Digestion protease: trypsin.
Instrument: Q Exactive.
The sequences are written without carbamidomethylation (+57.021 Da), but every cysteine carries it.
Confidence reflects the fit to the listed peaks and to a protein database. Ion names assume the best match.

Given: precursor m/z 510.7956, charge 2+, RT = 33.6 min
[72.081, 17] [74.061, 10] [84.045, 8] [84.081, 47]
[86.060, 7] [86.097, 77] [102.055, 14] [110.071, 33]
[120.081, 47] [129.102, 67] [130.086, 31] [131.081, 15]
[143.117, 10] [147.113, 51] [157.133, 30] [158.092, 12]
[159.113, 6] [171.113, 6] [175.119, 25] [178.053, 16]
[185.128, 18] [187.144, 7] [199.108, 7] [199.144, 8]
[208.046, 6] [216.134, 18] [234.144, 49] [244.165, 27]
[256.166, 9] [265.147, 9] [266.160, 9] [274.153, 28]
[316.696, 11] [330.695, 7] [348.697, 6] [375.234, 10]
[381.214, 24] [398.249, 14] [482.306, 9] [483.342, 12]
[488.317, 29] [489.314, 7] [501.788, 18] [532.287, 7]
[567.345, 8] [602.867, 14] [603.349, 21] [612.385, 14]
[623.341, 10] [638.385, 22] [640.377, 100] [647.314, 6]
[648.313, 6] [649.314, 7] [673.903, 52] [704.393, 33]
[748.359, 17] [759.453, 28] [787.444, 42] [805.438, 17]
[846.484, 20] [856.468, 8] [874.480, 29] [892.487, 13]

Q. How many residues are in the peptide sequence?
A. The peptide is 8 residues long.

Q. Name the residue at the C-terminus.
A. Lysine, K.

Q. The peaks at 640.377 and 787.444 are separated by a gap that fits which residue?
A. They sit 147.067 apart, and that matches phenylalanine (F) (residue mass 147.068).

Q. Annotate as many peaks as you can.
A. [(640.377, "b5"), (86.097, "imm L/I"), (129.102, "y1-H2O"), (147.113, "y1"), (234.144, "y2"), (84.081, "imm K-NH3"), (120.081, "imm F"), (787.444, "b6"), (130.086, "y1-NH3"), (874.480, "b7"), (759.453, "a6"), (381.214, "y3"), (846.484, "y7-H2O"), (501.788, "p-H2O 2+"), (216.134, "y2-H2O"), (612.385, "a5"), (398.249, "b3"), (102.055, "imm E"), (623.341, "y5"), (256.166, "b4 2+"), (856.468, "b7-H2O"), (84.045, "imm E-H2O")]

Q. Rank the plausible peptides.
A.
#1 RLQIEFSK (0.98)
Looks chimeric with: HKPTM[+15.9949]LTTDLSLR (3+, m/z 510.28): y1 175.119, b2 266.160, y3 375.234, y4 488.317, y5 603.349, y6 704.393, y7 805.438